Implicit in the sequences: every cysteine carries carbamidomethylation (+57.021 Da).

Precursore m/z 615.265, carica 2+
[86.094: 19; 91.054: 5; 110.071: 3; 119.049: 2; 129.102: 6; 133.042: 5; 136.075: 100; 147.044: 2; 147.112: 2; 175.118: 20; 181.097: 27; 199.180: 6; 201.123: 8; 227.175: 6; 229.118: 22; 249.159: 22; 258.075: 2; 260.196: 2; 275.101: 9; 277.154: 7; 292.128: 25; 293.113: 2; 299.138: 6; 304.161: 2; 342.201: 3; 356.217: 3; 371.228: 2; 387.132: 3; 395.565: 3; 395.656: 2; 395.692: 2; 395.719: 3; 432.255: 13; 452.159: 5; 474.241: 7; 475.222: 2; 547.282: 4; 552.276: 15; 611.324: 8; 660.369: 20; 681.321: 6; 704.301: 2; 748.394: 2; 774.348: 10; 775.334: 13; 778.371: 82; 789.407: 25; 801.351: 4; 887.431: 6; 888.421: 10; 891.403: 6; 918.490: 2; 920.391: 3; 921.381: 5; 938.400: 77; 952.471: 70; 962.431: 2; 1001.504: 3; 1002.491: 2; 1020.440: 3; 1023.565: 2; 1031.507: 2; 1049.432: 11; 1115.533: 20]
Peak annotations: 175.118 -> y1 +R, 304.161 -> y2 +E, 552.276 -> y4 +TF, 681.321 -> y5 +E, 778.371 -> y6 +P, 938.400 -> y7 +C, 292.128 -> b2 +YQ, 452.159 -> b3 +C, 920.391 -> y7-H2O, 921.381 -> y7-NH3, 1049.432 -> y8-NH3, 275.101 -> b2-NH3, 387.132 -> int(CPE), 133.042 -> immonium C(cam), 136.075 -> immonium Y
Best hit: YQCPETFER 99%
Chemical formula: C53H76N14O18S; Theoretical neutral mass: 1228.5183 Da; Taxon: Schistosoma mansoni; Neutral mass: 1228.515 Da; Stretches of unproven order: Y1-Q2, T6-F7

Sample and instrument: Sample source (organism): Schistosoma mansoni. Experimental condition: material: esophageal fragment of adult worm; time: adult, 45 days after mouse infection. The proteins underwent trypsin digestion. Run on Q Exactive HF.